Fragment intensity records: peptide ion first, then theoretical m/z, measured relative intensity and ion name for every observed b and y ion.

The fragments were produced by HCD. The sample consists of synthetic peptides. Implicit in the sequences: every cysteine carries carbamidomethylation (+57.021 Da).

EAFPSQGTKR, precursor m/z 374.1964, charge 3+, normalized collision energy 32
175.1190 20 y1
201.0870 6 b2
231.1452 1 y4(2+)
295.1745 4 y5(2+)
303.2139 4 y2
338.6905 35 y6(2+)
387.2169 98 y7(2+)
404.2616 5 y3
460.7511 6 y8(2+)
461.2831 47 y4
589.3416 39 y5
676.3737 100 y6
773.4265 13 y7

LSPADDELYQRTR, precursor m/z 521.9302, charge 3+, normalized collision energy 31
175.1190 2 y1
201.1234 11 b2
276.1666 1 y2
418.7405 3 y6(2+)
483.2618 13 y7(2+)
484.2402 3 b5
540.7753 14 y8(2+)
598.2888 32 y9(2+)
633.8073 54 y10(2+)
682.3337 100 y11(2+)
725.8497 16 y12(2+)

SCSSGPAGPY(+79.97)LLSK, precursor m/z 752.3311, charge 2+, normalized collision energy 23
147.1128 5 y1
234.1448 12 y2
248.0699 52 b2
335.1020 21 b3
347.2289 10 y3
422.1340 7 b4
479.1555 13 b5
513.2570 8 y9(2+)
541.7678 10 y10(2+)
585.2838 12 y11(2+)
628.7997 26 y12(2+)
647.2454 31 b7
703.3426 7 y5
708.8151 7 y13(2+)
800.3954 39 y6
857.4169 100 y7
928.4540 8 y8
1025.5067 78 y9
1082.5282 57 y10
1169.5602 42 y11
1256.5923 59 y12
1270.5173 10 b12

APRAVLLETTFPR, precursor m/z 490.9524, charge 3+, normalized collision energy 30
175.1190 7 y1
210.1237 1 y3(2+)
248.1555 2 b5(2+)
260.6476 2 y4(2+)
272.1717 30 y2
304.6976 7 b6(2+)
311.1714 2 y5(2+)
325.1983 1 b3
361.2396 4 b7(2+)
419.2401 33 y3
425.7609 3 b8(2+)
495.3038 34 b5
520.2878 41 y4
608.3879 100 b6
621.3355 72 y5
721.4719 41 b7
750.3781 44 y6
850.5145 18 b8
863.4622 8 y7
951.5622 1 b9

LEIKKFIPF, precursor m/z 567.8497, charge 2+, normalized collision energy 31
243.1339 18 b2
263.1390 100 y2
356.2180 3 b3
376.2231 2 y3
446.7864 11 y7(2+)
485.3102 4 b8(2+)
511.3077 5 y8(2+)
612.4079 4 b5
651.3865 3 y5
759.4763 13 b6
779.4814 5 y6
872.5604 35 b7
892.5655 6 y7

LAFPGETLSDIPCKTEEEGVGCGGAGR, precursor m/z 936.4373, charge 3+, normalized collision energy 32
175.1190 12 y1
185.1284 58 b2
232.1404 4 y2
289.1292 5 y6(2+)
332.1969 23 b3
360.1990 6 y4
417.2205 13 y5
577.2511 10 y6
615.3137 4 b6
634.2726 67 y7
703.8201 13 y14(2+)
716.3614 3 b7
733.3410 16 y8
783.8354 5 y15(2+)
790.3624 56 y9
832.3618 100 y16(2+)
880.4322 8 b16(2+)
888.9038 30 y17(2+)
919.4050 30 y10
946.4173 13 y18(2+)
989.9333 33 y19(2+)
1046.4753 14 y20(2+)
1048.4476 28 y11
1096.9991 18 y21(2+)
1144.5885 3 b11
1161.5205 9 y22(2+)
1177.4902 23 y12
1190.0312 28 y23(2+)
1224.5565 3 b23(2+)
1238.5576 66 y24(2+)
1241.6412 4 b12
1278.5380 32 y13
1312.0918 5 y25(2+)
1347.6104 4 y26(2+)
1406.6328 6 y14
1566.6636 7 y15
1663.7163 43 y16
1776.8003 5 y17

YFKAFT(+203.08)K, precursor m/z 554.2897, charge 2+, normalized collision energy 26
147.1128 20 y1
311.1390 52 b2
399.2238 32 y5(2+)
439.2340 18 b3
451.2399 6 y2
472.7580 16 y6(2+)
510.2711 65 b4
598.3083 6 y3
657.3395 100 b5
669.3454 28 y4
797.4404 65 y5
944.5088 5 y6

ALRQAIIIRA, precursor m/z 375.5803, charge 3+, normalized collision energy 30
185.1284 2 b2
235.1477 4 b4(2+)
236.6657 2 y4(2+)
246.1561 9 y2
270.6663 6 b5(2+)
341.2296 11 b3
359.2401 42 y3
469.2881 17 b4
470.8062 13 y8(2+)
472.3242 100 y4
527.3482 7 y9(2+)
540.3253 62 b5
585.4083 10 y5
653.4093 13 b6